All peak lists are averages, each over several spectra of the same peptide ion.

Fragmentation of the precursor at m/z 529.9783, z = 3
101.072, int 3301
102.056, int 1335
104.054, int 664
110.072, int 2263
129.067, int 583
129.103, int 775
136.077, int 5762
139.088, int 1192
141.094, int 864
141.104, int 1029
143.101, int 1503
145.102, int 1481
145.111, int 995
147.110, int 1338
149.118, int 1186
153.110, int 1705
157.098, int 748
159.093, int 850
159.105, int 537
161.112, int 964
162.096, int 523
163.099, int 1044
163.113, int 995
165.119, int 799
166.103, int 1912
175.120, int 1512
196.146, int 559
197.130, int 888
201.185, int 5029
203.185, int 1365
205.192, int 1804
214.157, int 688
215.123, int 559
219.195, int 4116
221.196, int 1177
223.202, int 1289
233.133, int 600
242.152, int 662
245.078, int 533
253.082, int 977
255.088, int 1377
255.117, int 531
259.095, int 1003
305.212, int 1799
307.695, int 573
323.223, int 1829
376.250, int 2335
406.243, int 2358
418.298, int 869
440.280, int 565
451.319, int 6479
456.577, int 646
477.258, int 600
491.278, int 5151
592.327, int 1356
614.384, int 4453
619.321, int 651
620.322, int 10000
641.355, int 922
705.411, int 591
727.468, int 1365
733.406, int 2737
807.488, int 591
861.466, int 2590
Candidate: (itraq8)-ADEIQIYK(itraq8)
Match confidence: 0.99
Alternative assignments: n/a
Molecular formula: C58[13C]14H118N16[15N]2O21; Monoisotopic mass: 1586.9129 Da; Protein: Glutamine synthetase (glnA, P0A9C5); Residues: 233-240; Order not fixed by the main ion series: none
Fragment assignments: 620.322 b3, 451.319 y1, 136.077 imm. Y, 491.278 b2, 614.384 y2, 101.072 imm. Q, 733.406 b4, 861.466 b5, 376.250 b1, 305.212 whole tag, 727.468 y3, 592.327 a3, 102.056 imm. E, 705.411 a4, 307.695 y2 2+

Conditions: The origin of the sample is Escherichia coli. Ions fragmented via HCD.